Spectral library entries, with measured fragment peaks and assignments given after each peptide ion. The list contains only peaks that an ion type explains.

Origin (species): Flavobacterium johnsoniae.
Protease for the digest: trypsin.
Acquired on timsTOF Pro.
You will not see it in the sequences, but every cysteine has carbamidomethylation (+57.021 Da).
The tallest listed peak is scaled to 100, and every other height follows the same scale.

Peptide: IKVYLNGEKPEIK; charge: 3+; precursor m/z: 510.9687
```
400.73 [17] [y7++]
457.75 [21] [y8++]
486.29 [78] [y4]
571.84 [15] [b10++]
595.82 [79] [y10++]
614.39 [53] [y5]
645.36 [39] [y11++]
692.89 [26] [b12++]
800.45 [46] [y7]
899.49 [17] [b8-H2O]
914.49 [54] [y8]
1027.58 [18] [y9]
1190.63 [13] [y10]
1271.68 [100] [b11]
1417.80 [68] [y12]
```
Est. probability: 0.99